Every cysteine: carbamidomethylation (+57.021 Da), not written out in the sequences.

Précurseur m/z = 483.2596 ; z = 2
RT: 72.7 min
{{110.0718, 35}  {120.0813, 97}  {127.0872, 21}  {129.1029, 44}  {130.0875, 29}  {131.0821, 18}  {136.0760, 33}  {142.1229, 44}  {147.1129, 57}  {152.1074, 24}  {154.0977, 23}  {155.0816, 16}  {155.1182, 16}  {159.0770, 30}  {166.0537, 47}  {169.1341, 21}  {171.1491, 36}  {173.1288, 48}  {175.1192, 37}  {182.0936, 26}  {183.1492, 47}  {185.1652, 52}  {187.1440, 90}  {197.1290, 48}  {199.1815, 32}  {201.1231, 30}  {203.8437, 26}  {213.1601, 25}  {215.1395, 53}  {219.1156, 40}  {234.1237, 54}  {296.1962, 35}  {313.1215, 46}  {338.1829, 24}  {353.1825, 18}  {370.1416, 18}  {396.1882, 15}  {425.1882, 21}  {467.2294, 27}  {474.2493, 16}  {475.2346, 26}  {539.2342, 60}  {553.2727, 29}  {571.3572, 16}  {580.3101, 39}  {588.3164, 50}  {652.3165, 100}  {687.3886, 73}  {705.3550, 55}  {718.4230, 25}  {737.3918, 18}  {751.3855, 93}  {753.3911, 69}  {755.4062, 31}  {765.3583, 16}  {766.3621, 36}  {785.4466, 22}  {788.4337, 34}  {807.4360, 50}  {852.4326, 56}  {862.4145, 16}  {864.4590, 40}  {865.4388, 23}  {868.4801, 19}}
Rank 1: LTVLNMM(ox)K (about even, 55%) / LTVLNM(ox)MK (less likely, 35%)
Positional isomers that this scan does not fully resolve.
Measured neutral mass: 964.505 Da
Labelled peaks for the first candidate: y(1)-H2O (129.1029); y(1)-NH3 (130.0875); y(1) (147.1129); a(2) (187.1440); b(2)-H2O (197.1290); b(2) (215.1395); b(3)-H2O (296.1962); y(3) (425.1882); y(4)-CH4SO (475.2346); y(4) (539.2342); y(5)-CH4SO (588.3164); y(5) (652.3165); y(6)-CH4SO (687.3886); y(6) (751.3855); y(7)-CH4SO (788.4337); y(7) (852.4326)

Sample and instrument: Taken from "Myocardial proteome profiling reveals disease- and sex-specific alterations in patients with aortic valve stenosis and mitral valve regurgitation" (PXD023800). In terms of species, the sample is from Homo sapiens. Left ventricular myocardial biopsies from patients with aortic valve stenosis, mitral valve regurgitation and healthy donor hearts were profiled by label-free proteomics to find disease- and sex-specific protein changes. Individual samples were measured on an Orbitrap Fusion, and a pooled reference peptide mix from all groups was measured on a Q Exactive HF-X. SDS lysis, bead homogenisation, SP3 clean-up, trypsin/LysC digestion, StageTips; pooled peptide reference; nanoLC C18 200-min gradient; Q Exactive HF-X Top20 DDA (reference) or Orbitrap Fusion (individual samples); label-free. The sample: run type: pooled QC; method: Q Exactive HF-X, label-free data-dependent acquisition, unfractionated. The peptides come from proteins digested with trypsin. Fragmentation = HCD.